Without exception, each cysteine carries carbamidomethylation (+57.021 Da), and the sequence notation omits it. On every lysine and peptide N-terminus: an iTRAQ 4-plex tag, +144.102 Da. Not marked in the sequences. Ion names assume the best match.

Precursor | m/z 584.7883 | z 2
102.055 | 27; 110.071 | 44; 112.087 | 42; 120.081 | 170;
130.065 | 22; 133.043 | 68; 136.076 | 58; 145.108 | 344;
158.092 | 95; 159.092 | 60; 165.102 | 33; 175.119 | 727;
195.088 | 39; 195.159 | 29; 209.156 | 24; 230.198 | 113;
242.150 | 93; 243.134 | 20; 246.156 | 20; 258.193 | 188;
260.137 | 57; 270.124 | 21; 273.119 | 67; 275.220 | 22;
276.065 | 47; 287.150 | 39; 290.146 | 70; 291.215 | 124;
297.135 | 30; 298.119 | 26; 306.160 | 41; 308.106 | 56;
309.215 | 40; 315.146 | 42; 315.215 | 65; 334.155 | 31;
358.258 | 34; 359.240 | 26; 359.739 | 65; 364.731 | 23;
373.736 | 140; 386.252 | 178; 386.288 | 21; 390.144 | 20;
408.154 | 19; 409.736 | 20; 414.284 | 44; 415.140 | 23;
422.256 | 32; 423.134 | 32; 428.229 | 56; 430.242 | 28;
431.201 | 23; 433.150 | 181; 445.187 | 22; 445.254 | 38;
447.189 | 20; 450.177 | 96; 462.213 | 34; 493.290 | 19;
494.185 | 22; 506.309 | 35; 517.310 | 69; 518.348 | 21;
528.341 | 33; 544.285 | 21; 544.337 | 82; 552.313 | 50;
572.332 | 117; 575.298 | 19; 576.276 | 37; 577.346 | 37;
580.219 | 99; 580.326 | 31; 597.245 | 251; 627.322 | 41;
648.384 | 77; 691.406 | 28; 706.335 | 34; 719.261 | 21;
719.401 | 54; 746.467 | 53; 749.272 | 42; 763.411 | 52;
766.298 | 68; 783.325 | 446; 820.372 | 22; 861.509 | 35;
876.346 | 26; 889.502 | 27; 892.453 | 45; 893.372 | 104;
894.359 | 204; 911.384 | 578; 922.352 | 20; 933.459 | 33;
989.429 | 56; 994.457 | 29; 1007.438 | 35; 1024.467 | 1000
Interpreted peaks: 112.087 -> R-NH3 immonium, 120.081 -> F immonium, 133.043 -> C(cam) immonium, 145.108 -> intact tag, 158.092 -> y1-NH3, 159.092 -> W immonium, 175.119 -> y1, 230.198 -> a1, 258.193 -> b1, 273.119 -> y2-NH3, 276.065 -> int. CD, 287.150 -> int. QW-CO, 290.146 -> y2, 306.160 -> int. WF-CO, 308.106 -> int. FC, 315.146 -> int. QW, 334.155 -> int. WF, 358.258 -> a2, 386.252 -> b2, 423.134 -> int. FCD, 433.150 -> y3-NH3, 447.189 -> y6-H2O²⁺, 450.177 -> y3, 462.213 -> int. QWF, 494.185 -> int. WFC, 544.337 -> a3, 572.332 -> b3, 576.276 -> precursor-NH3²⁺, 580.219 -> y4-NH3, 597.245 -> y4, 691.406 -> a4, 719.401 -> b4, 766.298 -> y5-NH3, 783.325 -> y5, 893.372 -> y6-H2O, 894.359 -> y6-NH3, 911.384 -> y6, 994.457 -> b6
Leading candidate: LQWFCDR [99%]
Mods: only the fixed ones | Formula: C50[13C]3H77N14[15N]O13S | Monoisotopic mass: 1167.5617 Da | Precursor error: +0.3 ppm | Cleavages seen: 6 of 6 | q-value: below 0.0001 | Organism: Mus musculus | Measured neutral mass: 1167.562 Da | Order taken from the database: none

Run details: The biological source of the sample is Mus musculus. The sample: material: sperm; itraq mix: Cmtm4 knockout and wild type. enzyme=trypsin. MS used: Q Exactive.